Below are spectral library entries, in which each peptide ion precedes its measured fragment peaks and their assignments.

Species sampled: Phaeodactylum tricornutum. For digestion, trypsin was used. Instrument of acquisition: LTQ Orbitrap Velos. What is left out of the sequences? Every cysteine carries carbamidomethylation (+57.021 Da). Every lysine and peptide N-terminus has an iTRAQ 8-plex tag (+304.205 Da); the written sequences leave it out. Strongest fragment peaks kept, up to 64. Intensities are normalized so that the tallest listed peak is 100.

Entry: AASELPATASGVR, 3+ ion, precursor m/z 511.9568
ion at 102.055, 18 Imm-E
ion at 110.071, 49
ion at 136.075, 17
ion at 139.086, 8
ion at 141.102, 18
ion at 143.101, 9
ion at 145.108, 12
ion at 147.108, 9
ion at 149.116, 10
ion at 153.107, 11
ion at 157.097, 24
ion at 158.081, 26
ion at 159.104, 13
ion at 160.088, 16
ion at 161.110, 25
ion at 162.095, 18
ion at 169.097, 11
ion at 175.119, 65 y1
ion at 201.184, 20
ion at 203.183, 13
ion at 205.191, 11
ion at 219.194, 27
ion at 221.194, 13
ion at 223.201, 13
ion at 250.147, 11
ion at 305.210, 25 intact tag
ion at 322.187, 31
ion at 370.706, 16 y8-H2O(2+)
ion at 376.245, 20 b1
ion at 378.263, 8
ion at 379.711, 20 y8(2+)
ion at 420.236, 29
ion at 440.278, 16
ion at 447.287, 14 b2
ion at 451.317, 27
ion at 459.824, 13
ion at 489.274, 14 y5
ion at 489.919, 11
ion at 490.270, 36
ion at 501.815, 11
ion at 502.805, 8
ion at 516.301, 12
ion at 534.318, 15 b3
ion at 565.318, 16
ion at 590.325, 36 y6
ion at 601.386, 9
ion at 604.855, 21
ion at 613.841, 13
ion at 635.364, 10 a4
ion at 645.348, 12 b4-H2O
ion at 661.363, 32 y7
ion at 663.359, 78 b4
ion at 691.883, 9
ion at 712.359, 12
ion at 715.412, 10
ion at 716.417, 28
ion at 718.409, 27
ion at 740.406, 10 y8-H2O
ion at 758.415, 100 y8
ion at 776.444, 24 b5
ion at 872.501, 9
ion at 874.498, 11
ion at 876.519, 19
ion at 878.512, 18
Estimated probability: 0.99

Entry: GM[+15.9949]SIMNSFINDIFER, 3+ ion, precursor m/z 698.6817
ion at 104.053, 22 Imm-M
ion at 157.061, 5
ion at 173.128, 9
ion at 174.086, 5 NS-CO internal
ion at 175.119, 27 y1
ion at 201.184, 8
ion at 202.083, 13 NS internal
ion at 219.194, 11
ion at 221.193, 6
ion at 230.075, 5 ND internal
ion at 246.090, 8 MN internal
ion at 255.138, 12
ion at 289.649, 22
ion at 298.654, 14
ion at 304.163, 8 y2
ion at 305.211, 8 intact tag
ion at 315.112, 9 MNS-H2O internal
ion at 332.194, 20
ion at 333.122, 6 MNS internal
ion at 341.199, 14
ion at 343.162, 10 IND internal
ion at 346.192, 13
ion at 355.196, 14
ion at 362.233, 14 b1
ion at 434.201, 5 y3-NH3
ion at 451.231, 28 y3
ion at 451.318, 8
ion at 490.234, 5
ion at 509.270, 26 b2
ion at 512.250, 12
ion at 521.252, 23
ion at 532.298, 9
ion at 564.314, 40 y4
ion at 568.310, 7 a3
ion at 572.283, 5
ion at 578.290, 25 b3-H2O
ion at 596.301, 62 b3
ion at 645.389, 12 b4-CH4SO
ion at 679.340, 25 y5
ion at 680.334, 7
ion at 681.392, 13 a4
ion at 691.378, 11 b4-H2O
ion at 708.377, 5
ion at 709.385, 69 b4
ion at 776.339, 5
ion at 793.384, 100 y6
ion at 804.354, 8
ion at 840.425, 30 b5
ion at 890.468, 7 b6-CH4SO
ion at 906.468, 82 y7
ion at 954.469, 16 b6
ion at 1023.489, 19 b7-H2O
ion at 1041.500, 21 b7
ion at 1053.532, 26 y8
ion at 1140.565, 23 y9
ion at 1171.548, 5 b8-NH3
ion at 1188.566, 10 b8
ion at 1189.555, 5
ion at 1237.589, 9 y10-NH3
ion at 1254.608, 30 y10
ion at 1367.662, 7
ion at 1368.635, 9 y11-NH3
ion at 1369.601, 5
ion at 1385.659, 21 y11
Estimated probability: 0.99

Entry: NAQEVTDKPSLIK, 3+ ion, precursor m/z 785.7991
ion at 139.086, 10
ion at 141.094, 11
ion at 143.101, 11
ion at 145.108, 15
ion at 147.109, 15
ion at 149.116, 12
ion at 157.097, 18
ion at 159.104, 11
ion at 161.110, 11
ion at 163.098, 7
ion at 175.119, 7
ion at 201.184, 35
ion at 203.183, 20
ion at 205.190, 18
ion at 219.194, 53
ion at 221.194, 29
ion at 223.201, 26
ion at 305.210, 23 intact tag
ion at 404.278, 7
ion at 418.292, 8
ion at 419.252, 22 b1
ion at 451.314, 39 y1
ion at 490.288, 12 b2
ion at 564.398, 17 y2
ion at 618.347, 12 b3
ion at 647.436, 44 y6(2+)
ion at 677.480, 8 y3
ion at 684.405, 12
ion at 691.049, 12
ion at 704.461, 10
ion at 743.073, 15
ion at 747.391, 20 b4
ion at 747.917, 34 b8(2+)
ion at 755.481, 6 y8(2+)
ion at 764.390, 28
ion at 764.507, 8 y4
ion at 764.741, 36
ion at 765.066, 22
ion at 777.394, 8
ion at 779.806, 7 prec-H2O(3+)
ion at 780.133, 17 prec-NH3(3+)
ion at 805.008, 6 y9(2+)
ion at 846.458, 14 b5
ion at 861.568, 41 y5
ion at 867.490, 6
ion at 896.505, 7 b11(2+)
ion at 953.047, 9 b12(2+)
ion at 969.077, 9 y12(2+)
ion at 989.667, 7
ion at 1017.594, 9
ion at 1025.610, 11
ion at 1026.099, 100
ion at 1062.532, 39 b7
ion at 1067.089, 9
ion at 1068.097, 15
ion at 1069.107, 22
ion at 1079.556, 7
ion at 1104.135, 10
ion at 1105.139, 12
ion at 1106.156, 17
ion at 1165.604, 8
ion at 1264.689, 13
ion at 1266.722, 8
ion at 1413.737, 7
Estimated probability: 0.99

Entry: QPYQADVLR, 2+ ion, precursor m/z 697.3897
ion at 101.071, 13 Imm-Q
ion at 110.071, 22
ion at 136.075, 8 Imm-Y
ion at 139.086, 9
ion at 141.094, 12
ion at 143.101, 23
ion at 145.107, 25
ion at 147.109, 13
ion at 149.117, 12
ion at 157.097, 13
ion at 158.092, 7 y1-NH3
ion at 159.104, 9
ion at 161.110, 15
ion at 162.095, 6
ion at 163.098, 6
ion at 163.110, 8
ion at 175.119, 51 y1
ion at 181.098, 5
ion at 201.184, 32
ion at 203.184, 8
ion at 205.190, 12
ion at 219.194, 17
ion at 221.128, 21
ion at 221.195, 5
ion at 223.201, 7
ion at 233.128, 7
ion at 261.123, 4
ion at 271.178, 5 y2-NH3
ion at 288.204, 8 y2
ion at 304.227, 11
ion at 305.209, 33
ion at 321.162, 8
ion at 322.236, 10
ion at 350.230, 11
ion at 387.271, 33 y3
ion at 389.181, 13 PYQ internal
ion at 405.272, 11 a1
ion at 420.235, 31
ion at 433.267, 53 b1
ion at 440.279, 26
ion at 451.307, 6
ion at 460.218, 6 PYQA internal
ion at 468.273, 100
ion at 478.195, 5 YQAD internal
ion at 485.268, 5 y4-NH3
ion at 539.292, 7
ion at 539.357, 12
ion at 567.279, 5
ion at 567.348, 29
ion at 573.338, 9 y5
ion at 575.246, 15 PYQAD internal
ion at 621.351, 7
ion at 652.396, 5
ion at 668.393, 8
ion at 701.393, 9 y6
ion at 864.460, 10 y7
ion at 958.529, 6
ion at 961.508, 80 y8
ion at 1014.564, 5
ion at 1015.558, 12
ion at 1026.560, 8
ion at 1071.556, 8
ion at 1072.543, 16
ion at 1089.568, 20 b7-NH3
Estimated probability: 0.99

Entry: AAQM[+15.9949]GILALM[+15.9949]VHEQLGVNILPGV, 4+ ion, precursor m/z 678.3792
ion at 143.119, 2
ion at 155.081, 12 PG internal
ion at 200.139, 2
ion at 272.160, 100 y3
ion at 288.173, 3
ion at 361.691, 10
ion at 376.246, 6 b1
ion at 385.245, 4 y4
ion at 390.202, 13
ion at 432.746, 11
ion at 446.745, 8
ion at 447.282, 5 b2
ion at 451.306, 2
ion at 503.294, 3
ion at 538.803, 3
ion at 554.791, 2
ion at 575.339, 8 b3
ion at 576.353, 2
ion at 604.803, 2
ion at 623.037, 4
ion at 661.353, 4
ion at 661.844, 3
ion at 667.353, 2
ion at 672.719, 2
ion at 717.897, 2
ion at 718.399, 3
ion at 722.383, 3 b4
ion at 754.747, 2
ion at 755.090, 3
ion at 776.089, 8
ion at 779.396, 15 b5
ion at 790.943, 2
ion at 851.458, 3 b13(2+)
ion at 864.470, 2
ion at 892.485, 8 b6
ion at 915.485, 7 b14(2+)
ion at 938.487, 3
ion at 940.533, 2
ion at 958.514, 2
ion at 969.039, 2
ion at 972.020, 6 b15(2+)
ion at 972.522, 12 b15(2+) M+1
ion at 1000.534, 16 b16(2+)
ion at 1018.571, 2
ion at 1036.583, 2
ion at 1050.067, 12 b17(2+)
ion at 1075.085, 6
ion at 1075.589, 10
ion at 1076.614, 2 b8
ion at 1107.087, 26 b18(2+)
ion at 1107.586, 44 b18(2+) M+1
ion at 1108.557, 3
ion at 1109.581, 2
ion at 1132.631, 2 y21(2+)
ion at 1137.580, 2
ion at 1138.623, 2
ion at 1163.621, 3 b19(2+)
ion at 1164.125, 8 b19(2+) M+1
ion at 1208.615, 2
ion at 1321.697, 3
ion at 1322.688, 3
ion at 1434.798, 2
ion at 1435.795, 3 b11
ion at 1548.845, 3
Estimated probability: 0.99